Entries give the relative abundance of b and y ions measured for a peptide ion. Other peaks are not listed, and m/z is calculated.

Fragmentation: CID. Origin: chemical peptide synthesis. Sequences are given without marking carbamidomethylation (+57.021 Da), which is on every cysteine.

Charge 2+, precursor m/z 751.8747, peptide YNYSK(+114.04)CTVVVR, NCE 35
274.1874 15.00% y2
278.1135 21.00% b2
373.2558 39.99% y3
441.1768 12.00% b3
472.3242 15.00% y4
488.2738 11.00% y7 2+
516.2162 1.00% b7 2+
528.2089 4.00% b4
531.7899 10.00% y8 2+
573.3719 25.00% y5
613.3215 100.00% y9 2+
664.8188 2.00% b10 2+
670.3430 15.00% y10 2+
733.4025 96.00% y6
770.3468 11.00% b5
930.3774 7.00% b6
975.5404 32.01% y7
1031.4250 6.00% b7
1062.5724 54.98% y8
1130.4935 22.00% b8
1225.6357 24.00% y9
1229.5619 13.00% b9
1328.6304 18.99% b10

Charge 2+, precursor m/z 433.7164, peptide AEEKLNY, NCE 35
182.0812 21.00% y1
201.0870 41.99% b2
296.1241 5.00% y2
330.1296 4.00% b3
343.1794 2.00% b6 2+
398.1978 5.00% y6 2+
409.2082 2.00% y3
458.2245 2.00% b4
537.3031 10.00% y4
571.3086 6.00% b5
666.3457 100.00% y5
685.3515 37.01% b6
795.3883 3.00% y6

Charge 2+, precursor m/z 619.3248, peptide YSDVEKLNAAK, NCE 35
218.1499 6.06% y2
251.1026 11.11% b2
258.6606 2.02% y5 2+
289.1870 7.07% y3
322.7081 7.07% y6 2+
361.6714 2.02% b6 2+
366.1296 42.43% b3
387.2294 8.08% y7 2+
403.2299 24.24% y4
418.2134 1.01% b7 2+
436.7636 51.51% y8 2+
465.1980 15.15% b4
475.2349 4.04% b8 2+
494.2771 100.00% y9 2+
510.7535 6.06% b9 2+
516.3140 51.51% y5
537.7931 72.71% y10 2+
546.2720 34.35% b10 2+
594.2406 36.35% b5
644.4090 58.59% y6
722.3356 8.08% b6
773.4516 90.92% y7
835.4196 22.22% b7
872.5200 45.46% y8
949.4625 8.08% b8
987.5469 35.35% y9
1020.4996 15.15% b9
1074.5790 16.16% y10
1091.5367 42.43% b10

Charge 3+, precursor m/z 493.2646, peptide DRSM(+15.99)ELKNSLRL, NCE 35
288.2030 2.27% y2
365.7321 18.18% y6 2+
401.2871 6.82% y3
422.2742 50.00% y7 2+
488.3191 15.91% y4
506.2028 2.27% b4
602.3621 100.00% y5
603.8292 34.08% y10 2+
635.2454 47.73% b5
730.4570 18.18% y6
748.3294 31.81% b6
876.4244 4.54% b7

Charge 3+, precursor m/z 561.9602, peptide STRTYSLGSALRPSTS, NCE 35
189.0870 2.00% b2
207.0975 2.00% y2
330.6874 2.00% y6 2+
348.6692 2.00% b6 2+
366.2060 3.00% y7 2+
391.1823 62.01% y4
405.2112 6.00% b7 2+
409.7220 9.00% y8 2+
433.7220 6.00% b8 2+
438.2327 10.00% y9 2+
446.2358 3.00% b4
477.2380 18.01% b9 2+
494.7747 18.01% y10 2+
512.7565 46.00% b10 2+
538.2908 12.00% y11 2+
547.2834 28.00% y5
569.2986 4.00% b11 2+
609.2991 4.00% b5
647.3491 100.00% b12 2+
660.3675 50.98% y6
670.3463 27.00% y13 2+
696.3311 12.00% b6
731.4046 11.00% y7
739.3915 15.00% b14 2+
748.3968 3.00% y14 2+
789.9153 46.00% b15 2+
798.9207 1.00% y15 2+
809.4152 11.00% b7
818.4366 4.00% y8
866.4366 5.00% b8
875.4581 4.00% y9
953.4687 5.00% b9
1024.5059 2.00% b10

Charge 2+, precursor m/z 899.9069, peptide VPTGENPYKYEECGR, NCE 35
298.1761 2.00% b3
355.1976 2.00% b4
392.1711 11.00% y3
484.2402 8.00% b5
521.2137 15.00% y4
552.7426 2.00% y8 2+
598.2831 17.00% b6
601.2690 7.00% y9 2+
639.8037 2.00% b11 2+
650.2562 23.00% y5
658.2904 16.00% y10 2+
695.3359 3.00% b7
704.3250 3.00% b12 2+
722.8117 5.00% y11 2+
751.3224 18.01% y12 2+
784.3403 2.00% b13 2+
801.8463 24.00% y13 2+
812.8510 4.00% b14 2+
813.3196 52.00% y6
850.3727 100.00% y14 2+
858.3992 9.00% b8
941.4146 22.00% y7
986.4942 11.00% b9
1104.4779 10.00% y8
1149.5575 4.00% b10
1201.5306 81.98% y9
1278.6001 11.00% b11
1315.5736 29.00% y10
1407.6427 9.00% b12
1444.6162 2.00% y11
1501.6376 7.00% y12
1567.6733 2.00% b13
1602.6853 9.00% y13
1624.6948 2.00% b14

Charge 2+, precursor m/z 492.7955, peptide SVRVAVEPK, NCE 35
147.1128 1.00% y1
244.1656 40.99% y2
343.2088 1.00% b3
513.3143 2.00% b5
612.3828 12.00% b6
642.3821 2.00% y6
741.4254 100.00% b7

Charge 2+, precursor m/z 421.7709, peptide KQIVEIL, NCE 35
132.1019 17.00% y1
245.1860 23.00% y2
356.2236 16.00% b6 2+
370.2449 8.00% b3
374.2286 11.00% y3
469.3133 17.00% b4
473.2970 7.00% y4
586.3810 1.00% y5
598.3559 42.99% b5
711.4399 100.00% b6

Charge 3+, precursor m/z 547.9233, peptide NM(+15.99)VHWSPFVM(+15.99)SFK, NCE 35
249.6101 1.85% b4 2+
262.0856 16.66% b2
294.1812 3.70% y2
314.1622 11.11% y5 2+
342.6497 3.70% b5 2+
361.1540 7.41% b3
381.2133 7.41% y3
386.1658 27.78% b6 2+
434.6922 25.93% b7 2+
436.2227 100.00% y7 2+
479.7388 12.96% y8 2+
498.2129 11.11% b4
508.2263 20.37% b8 2+
528.2487 33.33% y4
557.7606 5.55% b9 2+
572.7784 3.70% y9 2+
627.3171 46.29% y5
631.2783 5.55% b10 2+
641.3079 14.82% y10 2+
674.7943 7.41% b11 2+
684.2922 11.11% b5
690.8421 79.64% y11 2+
748.3285 18.52% b12 2+
764.3598 18.52% y12 2+
771.3243 48.14% b6
774.3855 22.22% y6
868.3770 3.70% b7
871.4382 53.71% y7
958.4703 3.70% y8
1015.4454 5.55% b8
1144.5496 1.85% y9

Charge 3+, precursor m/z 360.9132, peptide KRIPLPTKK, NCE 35
147.1128 6.10% y1
199.6473 2.44% b3 2+
237.1577 42.68% y4 2+
248.1737 34.16% b4 2+
275.2078 2.44% y2
304.7158 71.97% b5 2+
342.2262 6.10% y6 2+
353.2421 4.88% b6 2+
376.2554 4.88% y3
398.2874 6.10% b3
403.7660 3.66% b7 2+
467.8135 35.38% b8 2+
473.3082 100.00% y4
476.8188 23.17% y8 2+
495.3402 1.22% b4
608.4243 13.42% b5

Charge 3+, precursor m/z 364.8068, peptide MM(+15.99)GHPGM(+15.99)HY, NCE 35
182.0812 11.00% y1
237.0854 7.00% b4 2+
262.1021 1.00% y4 2+
279.0832 11.00% b2
310.6285 100.00% y5 2+
319.1401 56.98% y2
336.1046 1.00% b3
379.1580 2.00% y6 2+
407.6687 75.98% y7 2+
456.1697 20.00% b8 2+
466.1755 2.00% y3
473.1635 54.98% b4
481.1864 9.00% y8 2+
523.1970 3.00% y4
620.2497 9.00% y5

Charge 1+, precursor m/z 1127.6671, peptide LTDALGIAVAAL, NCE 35
571.3086 2.00% b6
614.3872 2.00% y7
684.3926 10.00% b7
727.4713 2.00% y8
755.4298 18.01% b8
798.5084 2.00% y9
854.4982 37.01% b9
925.5353 54.98% b10
996.5724 100.00% b11